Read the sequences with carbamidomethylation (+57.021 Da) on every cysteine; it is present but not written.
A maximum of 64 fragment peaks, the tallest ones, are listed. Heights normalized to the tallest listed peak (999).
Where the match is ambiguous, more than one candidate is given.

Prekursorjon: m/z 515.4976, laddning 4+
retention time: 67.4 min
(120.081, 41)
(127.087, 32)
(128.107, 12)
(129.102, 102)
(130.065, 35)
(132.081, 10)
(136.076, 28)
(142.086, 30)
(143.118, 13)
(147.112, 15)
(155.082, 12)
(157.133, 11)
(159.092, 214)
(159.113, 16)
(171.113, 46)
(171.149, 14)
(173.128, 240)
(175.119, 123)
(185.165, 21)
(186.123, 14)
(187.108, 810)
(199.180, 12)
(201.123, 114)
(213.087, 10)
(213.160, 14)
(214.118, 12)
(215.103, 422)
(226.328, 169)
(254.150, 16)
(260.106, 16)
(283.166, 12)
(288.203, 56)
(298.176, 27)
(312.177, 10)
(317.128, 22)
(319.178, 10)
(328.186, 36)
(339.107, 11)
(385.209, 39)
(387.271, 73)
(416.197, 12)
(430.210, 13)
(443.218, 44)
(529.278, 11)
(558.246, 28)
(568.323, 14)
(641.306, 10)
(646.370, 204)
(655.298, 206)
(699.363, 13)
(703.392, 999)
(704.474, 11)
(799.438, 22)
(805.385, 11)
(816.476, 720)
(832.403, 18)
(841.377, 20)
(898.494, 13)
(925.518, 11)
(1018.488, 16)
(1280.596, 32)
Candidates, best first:
1. TVMSTMKPGVWWPDMHR, probability 99%
Theoretical neutral mass: 2057.9638 Da
Share of listed intensity explained: 19%
Bonds covered: 8 of 16
Source protein: Xaa-Pro dipeptidase (Pepd, Q5I0D7)
Organism: Rattus norvegicus
Observed mass: 2057.961 Da
Order not shown by the fragments: T1-V2, M3-K7, P8-W11
Ions assigned: immonium W = 159.092, a2 = 173.128, y1 = 175.119, b2 = 201.123, y2 = 312.177, b8-NH3²⁺ = 430.210, y3 = 443.218, y4 = 558.246, y5 = 655.298, y6 = 841.377, y10 = 1280.596
Probable second peptide in the scan: DVLGMQVLR (2+, m/z 515.79): b2 = 215.103, y2 = 288.203, b3 = 328.186, b4 = 385.209, y3 = 387.271, y5 = 646.370, y6 = 703.392, y7 = 816.476

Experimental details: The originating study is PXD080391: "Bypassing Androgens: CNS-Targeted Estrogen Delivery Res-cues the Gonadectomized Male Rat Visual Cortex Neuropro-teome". The sample analysed here came from Rattus norvegicus. Sample conditions: strain: Brown Norway; material: visual cortex. The proteins were cleaved with trypsin. Data acquired on Orbitrap Exploris 480.